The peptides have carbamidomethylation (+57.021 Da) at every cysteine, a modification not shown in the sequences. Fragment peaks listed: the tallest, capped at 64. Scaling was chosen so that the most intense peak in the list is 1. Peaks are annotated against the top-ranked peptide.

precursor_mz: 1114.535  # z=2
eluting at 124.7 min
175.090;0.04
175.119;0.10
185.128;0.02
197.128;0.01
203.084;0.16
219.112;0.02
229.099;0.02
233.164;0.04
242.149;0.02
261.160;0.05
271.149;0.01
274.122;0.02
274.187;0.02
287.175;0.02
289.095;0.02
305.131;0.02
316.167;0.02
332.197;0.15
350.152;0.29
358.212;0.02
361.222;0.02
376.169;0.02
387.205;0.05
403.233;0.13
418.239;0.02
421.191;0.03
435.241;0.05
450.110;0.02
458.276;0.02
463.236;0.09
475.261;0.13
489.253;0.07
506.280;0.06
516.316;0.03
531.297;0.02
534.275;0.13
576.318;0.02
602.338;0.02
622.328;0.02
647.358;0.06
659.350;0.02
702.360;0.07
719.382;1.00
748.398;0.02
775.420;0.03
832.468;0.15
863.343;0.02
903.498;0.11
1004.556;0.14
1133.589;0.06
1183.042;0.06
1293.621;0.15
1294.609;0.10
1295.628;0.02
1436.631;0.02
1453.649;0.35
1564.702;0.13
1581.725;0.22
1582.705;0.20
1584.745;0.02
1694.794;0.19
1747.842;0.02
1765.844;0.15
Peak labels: 175.09 is a2; 175.12 is y1; 185.13 is int(LA); 203.08 is b2; 219.11 is int(AF); 233.16 is int(FL-CO); 242.15 is int(LQ); 261.16 is int(FL); 274.19 is y2; 289.10 is int(QC); 332.20 is int(AFL); 350.15 is b3; 358.21 is int(LPF); 361.22 is y3; 403.23 is int(AFLA); 418.24 is y4; 435.24 is a4; 450.11 is int(CCE); 463.24 is b4; 475.26 is y5; 506.28 is a5; 534.28 is b5; 622.33 is y6; 647.36 is b6; 702.36 is y7-NH3; 719.38 is y7; 775.42 is b7; 832.47 is y8; 903.50 is y9; 1004.56 is y10; 1133.59 is y11; 1293.62 is y12; 1436.63 is y13-NH3; 1453.65 is y13; 1564.70 is y14-NH3; 1581.73 is y14; 1694.79 is y15; 1747.84 is y16-H2O; 1765.84 is y16
Ranked matches:
1. MAFLALQCCETALPFGGSVR: 99%
PTMs: only the fixed ones; Bond coverage: 18 of 19; Protein match: Histidine phosphotransferase ChpT C-terminal domain-containing protein (SPO1983, Q5LRY7); Protein's organism: Ruegeria pomeroyi; Measured neutral mass: 2227.055 Da

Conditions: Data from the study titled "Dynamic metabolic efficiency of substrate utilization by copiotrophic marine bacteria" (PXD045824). The study covers Alteromonas macleodii and Ruegeria pomeroyi DSS-3. Experimental condition: strain: DSS-3; material: cells; medium: acetate. For digestion, trypsin was used. Acquisition was done on Orbitrap Fusion.